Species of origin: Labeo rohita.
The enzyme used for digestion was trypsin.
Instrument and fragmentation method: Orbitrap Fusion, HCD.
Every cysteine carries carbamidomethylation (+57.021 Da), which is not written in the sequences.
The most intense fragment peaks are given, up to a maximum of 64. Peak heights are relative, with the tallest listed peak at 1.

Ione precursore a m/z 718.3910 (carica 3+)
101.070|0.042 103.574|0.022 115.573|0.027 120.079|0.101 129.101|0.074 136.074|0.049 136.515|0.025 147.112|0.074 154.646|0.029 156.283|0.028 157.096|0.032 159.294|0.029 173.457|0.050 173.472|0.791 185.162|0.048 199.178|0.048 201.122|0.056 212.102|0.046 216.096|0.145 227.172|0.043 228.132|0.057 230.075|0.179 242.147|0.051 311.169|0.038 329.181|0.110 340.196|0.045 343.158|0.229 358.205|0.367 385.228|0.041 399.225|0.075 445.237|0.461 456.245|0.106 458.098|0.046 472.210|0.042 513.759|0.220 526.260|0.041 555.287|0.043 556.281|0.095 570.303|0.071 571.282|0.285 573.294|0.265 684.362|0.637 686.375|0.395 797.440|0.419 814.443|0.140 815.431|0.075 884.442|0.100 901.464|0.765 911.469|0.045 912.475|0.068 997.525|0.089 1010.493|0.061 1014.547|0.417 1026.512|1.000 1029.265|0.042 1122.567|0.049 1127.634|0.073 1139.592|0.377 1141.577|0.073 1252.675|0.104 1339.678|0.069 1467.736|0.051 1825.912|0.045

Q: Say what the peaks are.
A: imm Q (101.070), y1-H2O (129.101), y1 (147.112), internal-LI-CO (199.178), internal-LS (201.122), internal-PN (212.102), internal-SQ (216.096), internal-LI (227.172), internal-IN (228.132), internal-ND (230.075), internal-QI (242.147), internal-LSQ-H2O (311.169), internal-LSQ (329.181), y3-H2O (340.196), internal-IND (343.158), y3 (358.205), b7^2 (399.225), y4 (445.237), b8^2 (456.245), b4 (472.210), b9^2 (513.759), y5-H2O (555.287), b10^2 (570.303), b5 (571.282), y5 (573.294), b6 (684.362), y6 (686.375), b7 (797.440), y7 (814.443), y8-NH3 (884.442), y8 (901.464), y9-NH3 (997.525), y9 (1014.547), b9 (1026.512), b10-NH3 (1122.567), y10 (1127.634), b10 (1139.592), b11 (1252.675), y12-NH3 (1339.678)

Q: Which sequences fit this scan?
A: DRAEVLINDLLSQIQSPNK (prob. 0.99)

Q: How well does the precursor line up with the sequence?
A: Compared with the calculated m/z (718.3902), the error amounts to +1.1 ppm.

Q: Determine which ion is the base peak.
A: m/z 1026.512 is identified as b9, representing the first 9 residues (DRAEVLIND), charge 1+.

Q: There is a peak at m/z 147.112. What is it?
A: m/z 147.112 is labelled y1, which refers to the last residue (K), charge 1+.

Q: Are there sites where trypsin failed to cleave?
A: Uncut after R2; total 1.